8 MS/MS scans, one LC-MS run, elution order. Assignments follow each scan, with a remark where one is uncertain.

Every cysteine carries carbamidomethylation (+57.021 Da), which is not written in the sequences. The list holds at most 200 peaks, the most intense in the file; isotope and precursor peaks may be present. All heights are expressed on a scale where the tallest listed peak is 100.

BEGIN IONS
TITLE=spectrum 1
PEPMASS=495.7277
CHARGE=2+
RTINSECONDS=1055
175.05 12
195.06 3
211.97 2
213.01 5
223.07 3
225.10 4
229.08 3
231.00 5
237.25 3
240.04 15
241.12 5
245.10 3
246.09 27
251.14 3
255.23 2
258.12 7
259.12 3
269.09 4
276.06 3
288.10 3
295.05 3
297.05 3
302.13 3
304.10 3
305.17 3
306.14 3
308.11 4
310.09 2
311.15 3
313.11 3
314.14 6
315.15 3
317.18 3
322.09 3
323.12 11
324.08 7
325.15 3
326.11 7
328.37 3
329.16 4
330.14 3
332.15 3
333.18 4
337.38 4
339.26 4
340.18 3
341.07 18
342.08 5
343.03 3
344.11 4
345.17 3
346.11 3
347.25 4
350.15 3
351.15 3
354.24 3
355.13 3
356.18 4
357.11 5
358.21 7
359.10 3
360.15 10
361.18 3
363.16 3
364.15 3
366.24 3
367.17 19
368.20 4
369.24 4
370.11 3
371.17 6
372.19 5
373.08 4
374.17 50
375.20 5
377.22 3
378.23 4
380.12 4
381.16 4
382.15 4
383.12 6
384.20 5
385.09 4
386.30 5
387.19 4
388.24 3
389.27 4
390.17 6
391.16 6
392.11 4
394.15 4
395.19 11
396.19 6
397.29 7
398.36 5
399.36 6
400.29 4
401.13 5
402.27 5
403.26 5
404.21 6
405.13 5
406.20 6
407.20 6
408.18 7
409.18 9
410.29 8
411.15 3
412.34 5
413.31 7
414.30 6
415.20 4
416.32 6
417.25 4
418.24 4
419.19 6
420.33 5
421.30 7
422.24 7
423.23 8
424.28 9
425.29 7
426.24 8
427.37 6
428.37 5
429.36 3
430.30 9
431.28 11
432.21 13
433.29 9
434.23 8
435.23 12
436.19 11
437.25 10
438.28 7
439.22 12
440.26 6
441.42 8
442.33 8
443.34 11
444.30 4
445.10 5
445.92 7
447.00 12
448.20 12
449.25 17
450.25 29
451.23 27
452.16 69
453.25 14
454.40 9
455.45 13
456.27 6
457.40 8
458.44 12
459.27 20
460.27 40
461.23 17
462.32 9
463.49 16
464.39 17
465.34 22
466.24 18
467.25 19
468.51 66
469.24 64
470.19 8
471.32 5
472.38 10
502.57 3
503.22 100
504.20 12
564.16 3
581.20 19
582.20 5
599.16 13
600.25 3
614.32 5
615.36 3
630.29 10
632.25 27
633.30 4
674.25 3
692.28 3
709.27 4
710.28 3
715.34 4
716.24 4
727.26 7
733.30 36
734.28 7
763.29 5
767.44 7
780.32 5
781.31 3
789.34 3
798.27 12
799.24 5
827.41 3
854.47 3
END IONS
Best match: EQTEEQAR (99%)
Intensity explained: 22%
Fragment matches:
m/z 175.05: y1
m/z 240.04: b2-18
m/z 246.09: y2
m/z 341.07: b3-18
m/z 367.17: y6^2+
m/z 374.17: y3
m/z 375.20: y3 13C
m/z 431.28: y7^2+
m/z 503.22: y4
m/z 504.20: y4 13C
m/z 599.16: b5-18
m/z 632.25: y5
m/z 633.30: y5 13C
m/z 727.26: b6-18
m/z 733.30: y6
m/z 734.28: y6 13C
m/z 798.27: b7-18

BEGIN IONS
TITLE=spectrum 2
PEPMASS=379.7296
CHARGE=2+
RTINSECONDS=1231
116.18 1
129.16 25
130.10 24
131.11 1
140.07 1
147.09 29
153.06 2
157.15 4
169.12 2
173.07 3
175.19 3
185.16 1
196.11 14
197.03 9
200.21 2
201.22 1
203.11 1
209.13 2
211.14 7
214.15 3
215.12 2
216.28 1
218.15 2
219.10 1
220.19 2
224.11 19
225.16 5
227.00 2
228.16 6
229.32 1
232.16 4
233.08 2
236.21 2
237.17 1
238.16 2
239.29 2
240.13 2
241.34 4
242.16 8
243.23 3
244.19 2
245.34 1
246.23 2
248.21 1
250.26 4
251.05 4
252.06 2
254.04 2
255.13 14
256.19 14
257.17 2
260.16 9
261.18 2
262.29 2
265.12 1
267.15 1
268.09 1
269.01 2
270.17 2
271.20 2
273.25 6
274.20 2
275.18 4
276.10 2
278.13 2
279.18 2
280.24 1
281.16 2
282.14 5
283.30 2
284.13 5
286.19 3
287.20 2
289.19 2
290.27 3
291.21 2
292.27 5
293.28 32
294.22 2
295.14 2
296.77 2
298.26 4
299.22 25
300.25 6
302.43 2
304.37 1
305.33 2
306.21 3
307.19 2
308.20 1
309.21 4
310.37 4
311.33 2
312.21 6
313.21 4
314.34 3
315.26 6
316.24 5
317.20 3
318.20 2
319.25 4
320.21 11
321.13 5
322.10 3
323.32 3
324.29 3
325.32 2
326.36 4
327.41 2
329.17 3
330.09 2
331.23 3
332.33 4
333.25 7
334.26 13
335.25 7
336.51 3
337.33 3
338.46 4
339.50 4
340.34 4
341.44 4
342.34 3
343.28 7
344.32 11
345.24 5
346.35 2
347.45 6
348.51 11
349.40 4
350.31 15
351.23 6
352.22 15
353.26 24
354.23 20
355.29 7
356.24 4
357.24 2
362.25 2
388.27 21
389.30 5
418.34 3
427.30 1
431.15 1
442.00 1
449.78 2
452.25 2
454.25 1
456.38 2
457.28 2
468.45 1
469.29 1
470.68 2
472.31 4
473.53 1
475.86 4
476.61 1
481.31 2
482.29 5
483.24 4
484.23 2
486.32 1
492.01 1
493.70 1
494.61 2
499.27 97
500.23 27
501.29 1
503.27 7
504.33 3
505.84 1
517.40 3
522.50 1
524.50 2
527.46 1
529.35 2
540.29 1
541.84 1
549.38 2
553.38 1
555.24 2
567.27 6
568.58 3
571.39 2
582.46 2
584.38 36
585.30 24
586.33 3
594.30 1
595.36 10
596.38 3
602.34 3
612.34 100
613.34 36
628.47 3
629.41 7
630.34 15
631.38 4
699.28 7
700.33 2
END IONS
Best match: RVGGELK (85%)
Intensity explained: 35%
Fragment matches:
m/z 129.16: a1 or y1-18
m/z 147.09: y1
m/z 238.16: b2-18
m/z 242.16: y2-18
m/z 256.19: b2
m/z 260.16: y2
m/z 352.22: b4-18
m/z 353.26: b4-17
m/z 499.27: b5
m/z 500.23: b5 13C
m/z 503.27: y5
m/z 504.33: y5 13C
m/z 595.36: b6-17
m/z 596.38: b6-17 13C
m/z 602.34: y6
m/z 612.34: b6
m/z 613.34: b6 13C

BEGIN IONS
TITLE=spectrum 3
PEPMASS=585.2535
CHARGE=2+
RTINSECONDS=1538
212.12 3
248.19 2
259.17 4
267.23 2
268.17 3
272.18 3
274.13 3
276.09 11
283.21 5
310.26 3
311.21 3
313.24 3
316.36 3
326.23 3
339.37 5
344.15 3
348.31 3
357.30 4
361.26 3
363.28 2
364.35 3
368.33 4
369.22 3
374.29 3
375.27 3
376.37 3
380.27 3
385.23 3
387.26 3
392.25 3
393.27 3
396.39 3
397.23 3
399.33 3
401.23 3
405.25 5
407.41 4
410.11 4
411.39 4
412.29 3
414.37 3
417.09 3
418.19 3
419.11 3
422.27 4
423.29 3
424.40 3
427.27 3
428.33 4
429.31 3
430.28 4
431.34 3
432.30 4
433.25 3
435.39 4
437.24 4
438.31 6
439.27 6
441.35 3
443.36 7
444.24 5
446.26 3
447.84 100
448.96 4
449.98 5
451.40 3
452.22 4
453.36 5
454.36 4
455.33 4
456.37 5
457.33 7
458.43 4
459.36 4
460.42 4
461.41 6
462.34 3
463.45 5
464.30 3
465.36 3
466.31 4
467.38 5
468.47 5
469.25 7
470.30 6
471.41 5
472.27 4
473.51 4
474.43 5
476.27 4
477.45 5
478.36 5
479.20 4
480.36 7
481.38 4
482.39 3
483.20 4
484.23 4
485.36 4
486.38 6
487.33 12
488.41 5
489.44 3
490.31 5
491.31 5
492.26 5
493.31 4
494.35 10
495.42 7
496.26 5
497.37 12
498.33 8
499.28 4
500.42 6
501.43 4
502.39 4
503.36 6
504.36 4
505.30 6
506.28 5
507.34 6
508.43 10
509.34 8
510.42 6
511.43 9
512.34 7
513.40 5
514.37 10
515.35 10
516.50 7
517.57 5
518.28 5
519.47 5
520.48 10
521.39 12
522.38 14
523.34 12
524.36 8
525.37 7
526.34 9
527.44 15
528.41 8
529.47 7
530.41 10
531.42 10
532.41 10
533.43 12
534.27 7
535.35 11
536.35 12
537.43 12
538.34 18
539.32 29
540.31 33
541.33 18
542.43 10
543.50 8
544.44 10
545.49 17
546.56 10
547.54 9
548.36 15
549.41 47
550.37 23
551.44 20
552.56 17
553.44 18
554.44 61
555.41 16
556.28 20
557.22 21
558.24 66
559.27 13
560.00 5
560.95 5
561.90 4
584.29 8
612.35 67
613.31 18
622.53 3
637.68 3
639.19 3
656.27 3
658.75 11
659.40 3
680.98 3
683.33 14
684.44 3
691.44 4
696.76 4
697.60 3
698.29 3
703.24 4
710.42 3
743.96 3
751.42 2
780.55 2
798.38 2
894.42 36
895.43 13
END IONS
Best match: DCPNAPPGGER (80%)
Fragment matches:
m/z 276.09: b2
m/z 361.26: y3
m/z 418.19: y4
m/z 447.84: y9^2+
m/z 487.33: b4
m/z 488.41: b4 13C
m/z 515.35: y5
m/z 540.31: b5-18
m/z 558.24: b5
m/z 559.27: b5 13C
m/z 612.35: y6
m/z 613.31: y6 13C
m/z 683.33: y7
m/z 684.44: y7 13C
m/z 894.42: y9
m/z 895.43: y9 13C

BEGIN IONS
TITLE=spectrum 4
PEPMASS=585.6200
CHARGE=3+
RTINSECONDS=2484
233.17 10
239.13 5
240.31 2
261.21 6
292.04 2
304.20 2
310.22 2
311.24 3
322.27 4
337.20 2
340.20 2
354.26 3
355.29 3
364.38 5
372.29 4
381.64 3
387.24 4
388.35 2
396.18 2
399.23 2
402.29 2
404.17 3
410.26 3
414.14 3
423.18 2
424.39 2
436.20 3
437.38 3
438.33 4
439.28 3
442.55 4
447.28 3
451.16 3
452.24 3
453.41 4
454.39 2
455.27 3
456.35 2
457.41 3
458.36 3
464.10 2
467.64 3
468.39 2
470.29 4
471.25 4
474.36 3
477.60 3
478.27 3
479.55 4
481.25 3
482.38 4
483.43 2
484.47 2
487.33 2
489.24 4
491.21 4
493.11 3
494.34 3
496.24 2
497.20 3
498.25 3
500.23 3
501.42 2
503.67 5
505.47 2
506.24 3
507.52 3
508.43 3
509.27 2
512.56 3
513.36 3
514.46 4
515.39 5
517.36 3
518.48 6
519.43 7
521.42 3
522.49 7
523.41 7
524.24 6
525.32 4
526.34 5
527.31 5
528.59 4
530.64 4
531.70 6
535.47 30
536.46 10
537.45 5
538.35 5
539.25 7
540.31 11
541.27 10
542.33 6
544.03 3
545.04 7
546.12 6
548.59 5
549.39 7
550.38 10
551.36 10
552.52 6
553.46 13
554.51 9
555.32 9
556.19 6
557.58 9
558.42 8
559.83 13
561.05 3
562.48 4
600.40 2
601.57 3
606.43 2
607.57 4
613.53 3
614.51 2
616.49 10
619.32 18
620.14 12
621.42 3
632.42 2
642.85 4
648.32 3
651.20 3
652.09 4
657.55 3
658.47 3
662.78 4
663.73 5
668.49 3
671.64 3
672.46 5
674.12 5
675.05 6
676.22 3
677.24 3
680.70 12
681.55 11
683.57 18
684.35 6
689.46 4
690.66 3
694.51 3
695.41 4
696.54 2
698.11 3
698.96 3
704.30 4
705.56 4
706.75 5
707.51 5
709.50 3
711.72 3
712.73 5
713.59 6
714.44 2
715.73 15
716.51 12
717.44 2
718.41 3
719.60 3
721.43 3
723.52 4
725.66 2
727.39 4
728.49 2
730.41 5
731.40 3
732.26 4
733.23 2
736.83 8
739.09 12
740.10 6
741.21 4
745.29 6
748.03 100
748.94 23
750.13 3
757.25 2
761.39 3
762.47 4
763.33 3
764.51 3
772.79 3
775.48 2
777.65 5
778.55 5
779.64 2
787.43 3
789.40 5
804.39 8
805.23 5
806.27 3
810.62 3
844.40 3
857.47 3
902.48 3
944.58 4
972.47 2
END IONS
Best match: FLEQLM(ox)ETKPAEM(ox)R (85%)
Intensity explained: 17%
Fragment matches:
m/z 233.17: a2
m/z 559.83: b9-18^2+
m/z 619.32: y5
m/z 683.57: y11^2+
m/z 739.09: y12-18^2+
m/z 748.03: y12^2+

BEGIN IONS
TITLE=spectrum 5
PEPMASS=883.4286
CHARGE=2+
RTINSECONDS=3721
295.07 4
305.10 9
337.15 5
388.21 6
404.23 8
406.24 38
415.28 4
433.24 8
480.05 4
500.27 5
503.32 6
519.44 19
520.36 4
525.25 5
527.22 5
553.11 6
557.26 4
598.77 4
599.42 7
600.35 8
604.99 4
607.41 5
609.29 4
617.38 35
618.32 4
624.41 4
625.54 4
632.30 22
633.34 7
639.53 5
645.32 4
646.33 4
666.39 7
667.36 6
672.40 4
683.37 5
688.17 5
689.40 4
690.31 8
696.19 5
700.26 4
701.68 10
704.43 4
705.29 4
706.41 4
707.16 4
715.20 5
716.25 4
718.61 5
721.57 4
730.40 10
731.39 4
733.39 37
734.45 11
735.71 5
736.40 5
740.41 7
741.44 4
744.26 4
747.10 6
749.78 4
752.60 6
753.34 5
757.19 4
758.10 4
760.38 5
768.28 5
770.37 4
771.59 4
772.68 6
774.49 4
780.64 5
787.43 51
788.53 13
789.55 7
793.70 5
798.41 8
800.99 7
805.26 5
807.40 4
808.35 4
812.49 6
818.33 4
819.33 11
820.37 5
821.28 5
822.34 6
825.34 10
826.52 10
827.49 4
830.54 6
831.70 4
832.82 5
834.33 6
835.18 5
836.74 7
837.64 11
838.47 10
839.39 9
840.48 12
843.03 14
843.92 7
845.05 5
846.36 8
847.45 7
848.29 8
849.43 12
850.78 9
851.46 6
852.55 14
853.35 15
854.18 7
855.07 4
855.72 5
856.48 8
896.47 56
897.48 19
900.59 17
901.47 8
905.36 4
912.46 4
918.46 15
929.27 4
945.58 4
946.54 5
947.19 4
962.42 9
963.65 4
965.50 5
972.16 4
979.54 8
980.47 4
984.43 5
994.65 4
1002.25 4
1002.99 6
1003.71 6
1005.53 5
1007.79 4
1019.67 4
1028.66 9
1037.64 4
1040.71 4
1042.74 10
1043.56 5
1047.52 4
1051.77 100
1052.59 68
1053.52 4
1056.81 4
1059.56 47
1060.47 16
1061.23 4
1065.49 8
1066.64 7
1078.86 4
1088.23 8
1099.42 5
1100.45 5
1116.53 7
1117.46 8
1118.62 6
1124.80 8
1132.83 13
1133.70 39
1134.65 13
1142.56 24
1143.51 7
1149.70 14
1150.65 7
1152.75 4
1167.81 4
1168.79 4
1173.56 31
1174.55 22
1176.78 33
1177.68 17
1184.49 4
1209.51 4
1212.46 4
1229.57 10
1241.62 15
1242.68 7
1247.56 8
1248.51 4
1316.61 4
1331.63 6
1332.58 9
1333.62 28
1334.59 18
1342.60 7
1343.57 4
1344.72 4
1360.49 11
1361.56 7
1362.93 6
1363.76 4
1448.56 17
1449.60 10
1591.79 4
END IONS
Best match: IGFDCNYYTLITASK (99%)
Intensity explained: 28%
Fragment matches:
m/z 305.10: y3
m/z 388.21: y4-18
m/z 406.24: y4
m/z 433.24: b4
m/z 632.30: y6
m/z 633.34: y6 13C
m/z 690.31: b6-17
m/z 733.39: y7
m/z 734.45: y7 13C
m/z 798.41: y13^2+
m/z 853.35: b7-17
m/z 854.18: b7-17 13C
m/z 896.47: y8
m/z 897.48: y8 13C
m/z 1059.56: y9
m/z 1060.47: y9 13C
m/z 1117.46: b9-17
m/z 1118.62: b9-17 13C
m/z 1173.56: y10
m/z 1174.55: y10 13C
m/z 1229.57: b10-18
m/z 1247.56: b10
m/z 1248.51: b10 13C
m/z 1316.61: y11-17
m/z 1332.58: a11
m/z 1333.62: y11
m/z 1334.59: y11 13C
m/z 1342.60: b11-18
m/z 1360.49: b11
m/z 1361.56: b11 13C
m/z 1448.56: y12
m/z 1449.60: y12 13C

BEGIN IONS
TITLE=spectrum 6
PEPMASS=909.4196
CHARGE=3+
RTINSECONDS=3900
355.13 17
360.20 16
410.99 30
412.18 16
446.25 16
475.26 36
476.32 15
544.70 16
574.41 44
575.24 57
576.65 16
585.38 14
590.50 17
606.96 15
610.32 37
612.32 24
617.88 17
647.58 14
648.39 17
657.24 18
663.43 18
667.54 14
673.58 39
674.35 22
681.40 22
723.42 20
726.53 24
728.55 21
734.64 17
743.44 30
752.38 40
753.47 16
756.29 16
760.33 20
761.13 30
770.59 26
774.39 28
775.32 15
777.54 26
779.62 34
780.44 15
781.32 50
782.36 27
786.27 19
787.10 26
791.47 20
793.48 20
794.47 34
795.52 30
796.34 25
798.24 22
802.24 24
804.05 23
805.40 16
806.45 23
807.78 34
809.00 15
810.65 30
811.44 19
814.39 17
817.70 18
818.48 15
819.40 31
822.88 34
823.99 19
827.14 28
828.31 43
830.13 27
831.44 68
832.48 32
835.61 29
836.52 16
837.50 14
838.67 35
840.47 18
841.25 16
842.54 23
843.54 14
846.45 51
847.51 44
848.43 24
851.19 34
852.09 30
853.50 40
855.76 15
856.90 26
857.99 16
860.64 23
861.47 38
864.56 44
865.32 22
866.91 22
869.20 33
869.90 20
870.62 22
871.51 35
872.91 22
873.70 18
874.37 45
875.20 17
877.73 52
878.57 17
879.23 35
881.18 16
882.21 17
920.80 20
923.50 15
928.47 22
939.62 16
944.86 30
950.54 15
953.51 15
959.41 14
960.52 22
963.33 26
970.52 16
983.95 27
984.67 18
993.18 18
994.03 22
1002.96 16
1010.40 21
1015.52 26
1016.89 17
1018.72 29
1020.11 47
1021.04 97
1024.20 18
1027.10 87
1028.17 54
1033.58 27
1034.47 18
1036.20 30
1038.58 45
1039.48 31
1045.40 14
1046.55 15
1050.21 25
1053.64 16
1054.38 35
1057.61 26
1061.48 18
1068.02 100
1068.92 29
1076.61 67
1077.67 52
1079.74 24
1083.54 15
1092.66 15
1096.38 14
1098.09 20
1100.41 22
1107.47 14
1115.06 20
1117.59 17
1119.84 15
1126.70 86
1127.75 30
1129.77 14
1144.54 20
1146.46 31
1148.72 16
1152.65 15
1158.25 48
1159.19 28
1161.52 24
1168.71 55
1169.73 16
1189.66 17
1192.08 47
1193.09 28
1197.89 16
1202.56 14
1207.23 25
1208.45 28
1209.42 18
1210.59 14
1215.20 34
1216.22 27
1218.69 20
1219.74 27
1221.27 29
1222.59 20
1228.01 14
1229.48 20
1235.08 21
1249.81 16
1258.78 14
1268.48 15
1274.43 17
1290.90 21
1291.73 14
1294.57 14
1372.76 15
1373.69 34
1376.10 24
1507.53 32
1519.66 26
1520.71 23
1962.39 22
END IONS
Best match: DGTVSGGSMQILNDEFDEGTVVDVNK (90%)
Intensity explained: 10%
Fragment matches:
m/z 360.20: y3
m/z 475.26: y4
m/z 476.32: y4 13C
m/z 574.41: y5 or b7
m/z 673.58: y6
m/z 774.39: y7 or b9-18
m/z 831.44: y8
m/z 832.48: y8 13C
m/z 960.52: y9
m/z 1015.52: b11-18
m/z 1033.58: b11 or y18^2+
m/z 1126.70: b22^2+
m/z 1146.46: b12
m/z 1222.59: y11
m/z 1290.90: b25^2+

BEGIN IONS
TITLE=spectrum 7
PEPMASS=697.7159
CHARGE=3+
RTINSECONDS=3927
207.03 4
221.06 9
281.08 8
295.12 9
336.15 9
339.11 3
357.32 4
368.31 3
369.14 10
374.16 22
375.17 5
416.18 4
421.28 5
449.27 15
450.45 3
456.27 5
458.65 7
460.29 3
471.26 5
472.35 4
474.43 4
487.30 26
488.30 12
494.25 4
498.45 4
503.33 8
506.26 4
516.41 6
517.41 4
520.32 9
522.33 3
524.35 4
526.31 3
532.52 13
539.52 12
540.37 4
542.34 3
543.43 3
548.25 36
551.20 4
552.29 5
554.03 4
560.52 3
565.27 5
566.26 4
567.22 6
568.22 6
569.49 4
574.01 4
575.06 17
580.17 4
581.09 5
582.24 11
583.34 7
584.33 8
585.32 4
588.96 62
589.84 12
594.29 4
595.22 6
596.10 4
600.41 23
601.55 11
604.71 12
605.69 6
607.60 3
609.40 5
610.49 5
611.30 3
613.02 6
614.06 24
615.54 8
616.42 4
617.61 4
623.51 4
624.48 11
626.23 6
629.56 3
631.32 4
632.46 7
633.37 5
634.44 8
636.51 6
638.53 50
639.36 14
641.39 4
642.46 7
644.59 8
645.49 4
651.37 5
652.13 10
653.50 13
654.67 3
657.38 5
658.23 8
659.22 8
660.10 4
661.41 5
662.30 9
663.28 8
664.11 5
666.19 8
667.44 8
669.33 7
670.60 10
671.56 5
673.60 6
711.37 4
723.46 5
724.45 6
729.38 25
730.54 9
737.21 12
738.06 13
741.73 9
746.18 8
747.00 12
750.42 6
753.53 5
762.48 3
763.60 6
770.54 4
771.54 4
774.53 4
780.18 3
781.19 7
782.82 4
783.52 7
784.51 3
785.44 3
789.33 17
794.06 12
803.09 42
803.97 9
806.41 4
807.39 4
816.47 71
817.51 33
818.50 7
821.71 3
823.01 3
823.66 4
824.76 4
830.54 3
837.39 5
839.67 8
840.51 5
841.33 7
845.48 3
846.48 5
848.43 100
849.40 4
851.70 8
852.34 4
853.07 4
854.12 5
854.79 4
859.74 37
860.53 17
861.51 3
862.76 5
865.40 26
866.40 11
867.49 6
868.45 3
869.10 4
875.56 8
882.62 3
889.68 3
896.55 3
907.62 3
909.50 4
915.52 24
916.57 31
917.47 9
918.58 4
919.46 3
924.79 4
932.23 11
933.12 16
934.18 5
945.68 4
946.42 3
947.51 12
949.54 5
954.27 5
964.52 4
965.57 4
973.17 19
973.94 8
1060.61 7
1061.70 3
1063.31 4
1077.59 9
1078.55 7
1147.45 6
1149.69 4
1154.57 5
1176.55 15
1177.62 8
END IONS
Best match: AIVTHDLDPDVVSELINIK (90%)
Intensity explained: 35%
Fragment matches:
m/z 374.16: y3
m/z 375.17: y3 13C
m/z 487.30: y4
m/z 522.33: b5
m/z 539.52: b10^2+
m/z 588.96: b11^2+
m/z 600.41: y5
m/z 601.55: y5 13C
m/z 614.06: y11^2+
m/z 638.53: b12^2+
m/z 729.38: y6
m/z 730.54: y6 13C
m/z 750.42: b7
m/z 794.06: b15-18^2+
m/z 803.09: b15^2+
m/z 816.47: y7
m/z 817.51: y7 13C
m/z 859.74: b16^2+
m/z 865.40: b8
m/z 866.40: b8 13C
m/z 915.52: y8
m/z 916.57: b17^2+
m/z 973.17: b18^2+
m/z 1077.59: b10
m/z 1078.55: b10 13C
m/z 1176.55: b11
m/z 1177.62: b11 13C

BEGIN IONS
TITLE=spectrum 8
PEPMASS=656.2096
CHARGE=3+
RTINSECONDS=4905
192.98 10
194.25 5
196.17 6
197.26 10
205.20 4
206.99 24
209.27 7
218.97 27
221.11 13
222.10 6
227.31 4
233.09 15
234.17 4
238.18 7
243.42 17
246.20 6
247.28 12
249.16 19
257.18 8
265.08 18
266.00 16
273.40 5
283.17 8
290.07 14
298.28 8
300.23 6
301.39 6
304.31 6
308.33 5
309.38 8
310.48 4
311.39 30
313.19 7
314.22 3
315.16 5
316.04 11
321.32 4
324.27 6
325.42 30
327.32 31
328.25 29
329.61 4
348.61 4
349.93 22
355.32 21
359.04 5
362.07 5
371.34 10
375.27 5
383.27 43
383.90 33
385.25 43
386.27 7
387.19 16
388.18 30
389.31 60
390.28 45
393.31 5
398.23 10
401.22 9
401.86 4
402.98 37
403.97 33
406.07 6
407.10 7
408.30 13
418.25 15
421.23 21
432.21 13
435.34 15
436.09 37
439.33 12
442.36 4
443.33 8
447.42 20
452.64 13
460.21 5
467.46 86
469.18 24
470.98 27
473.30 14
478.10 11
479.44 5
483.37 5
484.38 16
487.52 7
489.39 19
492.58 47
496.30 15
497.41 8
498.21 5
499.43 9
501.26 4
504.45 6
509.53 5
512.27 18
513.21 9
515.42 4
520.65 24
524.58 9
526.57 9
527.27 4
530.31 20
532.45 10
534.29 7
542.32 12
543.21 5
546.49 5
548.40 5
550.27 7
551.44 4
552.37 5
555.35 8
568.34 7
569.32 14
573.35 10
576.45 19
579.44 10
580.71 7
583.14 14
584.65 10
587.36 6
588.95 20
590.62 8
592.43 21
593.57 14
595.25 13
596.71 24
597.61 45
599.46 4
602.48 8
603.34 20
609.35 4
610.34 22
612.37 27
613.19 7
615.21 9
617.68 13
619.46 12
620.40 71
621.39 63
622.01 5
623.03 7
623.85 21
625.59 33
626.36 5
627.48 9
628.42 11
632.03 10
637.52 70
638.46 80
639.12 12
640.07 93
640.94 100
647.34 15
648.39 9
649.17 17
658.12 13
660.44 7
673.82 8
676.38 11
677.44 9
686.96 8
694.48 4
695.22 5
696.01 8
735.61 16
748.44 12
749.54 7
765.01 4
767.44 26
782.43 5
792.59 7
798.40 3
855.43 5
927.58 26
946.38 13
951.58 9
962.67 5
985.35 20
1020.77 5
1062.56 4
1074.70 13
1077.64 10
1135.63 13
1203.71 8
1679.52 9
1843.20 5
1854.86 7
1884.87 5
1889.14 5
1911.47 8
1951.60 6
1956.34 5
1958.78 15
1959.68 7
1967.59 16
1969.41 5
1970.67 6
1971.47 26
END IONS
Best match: unknown

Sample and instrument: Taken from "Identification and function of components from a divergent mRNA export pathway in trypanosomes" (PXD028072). The material is from Trypanosoma cruzi Dm28c. Sample details: strain: Dm28c; genotype: wild type. The proteins were cleaved with trypsin. Measured on LTQ Orbitrap XL ETD. Low-resolution MS/MS; allow 0.5 m/z on fragment masses.